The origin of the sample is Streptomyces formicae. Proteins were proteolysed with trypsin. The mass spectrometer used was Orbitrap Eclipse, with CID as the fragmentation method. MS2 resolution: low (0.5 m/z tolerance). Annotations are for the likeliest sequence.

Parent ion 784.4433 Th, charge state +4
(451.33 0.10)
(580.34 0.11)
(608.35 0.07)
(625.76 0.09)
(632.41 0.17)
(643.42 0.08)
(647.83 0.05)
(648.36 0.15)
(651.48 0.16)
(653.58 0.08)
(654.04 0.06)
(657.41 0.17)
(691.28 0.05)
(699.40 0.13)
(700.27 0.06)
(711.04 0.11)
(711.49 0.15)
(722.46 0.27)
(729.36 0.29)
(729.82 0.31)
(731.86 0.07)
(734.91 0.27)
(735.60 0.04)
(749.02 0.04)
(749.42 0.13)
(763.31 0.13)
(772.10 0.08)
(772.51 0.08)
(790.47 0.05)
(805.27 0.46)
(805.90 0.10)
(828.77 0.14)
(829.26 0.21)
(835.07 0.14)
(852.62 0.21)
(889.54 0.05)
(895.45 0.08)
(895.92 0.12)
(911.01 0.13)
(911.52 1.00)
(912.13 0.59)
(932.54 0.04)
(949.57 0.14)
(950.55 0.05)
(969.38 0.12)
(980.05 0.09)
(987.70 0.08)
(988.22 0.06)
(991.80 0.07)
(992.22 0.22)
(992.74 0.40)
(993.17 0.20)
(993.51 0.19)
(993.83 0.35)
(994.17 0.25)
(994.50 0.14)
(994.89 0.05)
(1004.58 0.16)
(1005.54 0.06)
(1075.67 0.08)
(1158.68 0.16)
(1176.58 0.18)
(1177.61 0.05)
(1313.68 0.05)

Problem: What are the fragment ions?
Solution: {"y1 +K[TMTpro]": 451.33, "y2 +E": 580.34, "y3 +A": 651.48, "y4 +A": 722.46, "y6 +QV": 949.57, "y8 2+ +K[TMTpro]D": 749.02, "y12 2+": 980.05, "b3 +[TMTpro]-VLD": 632.41, "b5 +TG": 790.47, "b6 +V": 889.54, "b7 +D": 1004.58, "b8 +A": 1075.67, "b9 +T": 1176.58, "b10 +H": 1313.68, "b10 2+": 657.41, "b12 2+ +PD": 763.31, "b15 3+ +LK[TMTpro]D": 729.82, "b17 3+ +QV": 805.27, "b19 3+ +AA": 852.62, "y6-NH3": 932.54, "b5-H2O": 772.51, "b9-H2O": 1158.68, "y11 2+ or y20 3+": 911.52, "y6 iso1": 950.55, "b7 iso1": 1005.54, "b9 iso1": 1177.61}

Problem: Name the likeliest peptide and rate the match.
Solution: [TMTpro]-VLDTGVDATHPDLK[TMTpro]DQVAAEK[TMTpro] (confidence 99%)

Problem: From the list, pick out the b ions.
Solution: b3, b5, b6, b7, b8, b9, b10, b12, b15, b17 and b19.

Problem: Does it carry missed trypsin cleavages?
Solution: After K14; 1 in total.